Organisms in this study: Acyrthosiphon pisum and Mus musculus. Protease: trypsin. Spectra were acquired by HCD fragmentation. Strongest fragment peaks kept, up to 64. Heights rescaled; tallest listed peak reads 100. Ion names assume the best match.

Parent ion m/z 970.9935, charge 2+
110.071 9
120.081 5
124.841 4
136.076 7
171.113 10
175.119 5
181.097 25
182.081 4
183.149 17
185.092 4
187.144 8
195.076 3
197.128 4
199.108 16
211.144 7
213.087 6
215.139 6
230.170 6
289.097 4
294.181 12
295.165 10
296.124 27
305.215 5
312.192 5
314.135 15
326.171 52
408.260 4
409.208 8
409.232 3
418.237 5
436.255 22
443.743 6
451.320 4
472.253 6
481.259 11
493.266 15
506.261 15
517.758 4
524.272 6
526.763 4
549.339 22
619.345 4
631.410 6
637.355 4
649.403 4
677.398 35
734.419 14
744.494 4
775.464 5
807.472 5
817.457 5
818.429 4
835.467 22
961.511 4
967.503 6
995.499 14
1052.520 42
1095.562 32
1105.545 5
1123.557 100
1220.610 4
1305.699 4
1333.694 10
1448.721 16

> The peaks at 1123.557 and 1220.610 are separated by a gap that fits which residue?
Peak-to-peak difference 97.053; matches proline (P), residue mass 97.053.

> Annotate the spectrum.
y1 +Y at 182.081, y2 +I at 295.165, y4 +PT at 493.266, y7 +PID at 818.429, b1 +[TMTpro]-M at 436.255, b2 +L at 549.339, b3 +Q at 677.398, b4 +G at 734.419, b5 +T at 835.467, b6 +C[Carbamidomethyl] at 995.499, b7 +G at 1052.520, b8 +A at 1123.557, b9 +P at 1220.610, b10 +I at 1333.694, b11 +D at 1448.721, b5-H2O at 817.457, b8-H2O at 1105.545, a1 at 408.260, a3 at 649.403, a5 at 807.472, a6 at 967.503, a8 at 1095.562, a10 at 1305.699, int(PT-CO) at 171.113, int(PT-H2O) at 181.097, int(PI-CO) at 183.149, int(DP-CO) at 185.092, int(TI-CO) at 187.144, int(TI-H2O) at 197.128, int(PT) at 199.108, int(PI) at 211.144, int(DP) at 213.087, int(TI) at 215.139, int(C[Carbamidomethyl]GA) at 289.097, int(PTI-H2O) at 294.181, int(DPT-H2O) at 296.124, int(PTI) at 312.192, int(DPT) at 314.135, int(PID) at 326.171, int(PIDPT) at 524.272, int(PIDPTI) at 637.355, imm. Y at 136.076, intact tag at 305.215

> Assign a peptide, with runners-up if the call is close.
[TMTpro]-MLQGTC[Carbamidomethyl]GAPIDPTIY (confidence 0.99)

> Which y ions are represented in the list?
y1, y2, y4 and y7.

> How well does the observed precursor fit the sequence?
The calculated value is m/z 970.9927, and the resulting error is +0.8 ppm.

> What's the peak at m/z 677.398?
Ion: b3. m/z: 677.398. Corresponds to the first 3 residues (MLQ), charge 1+.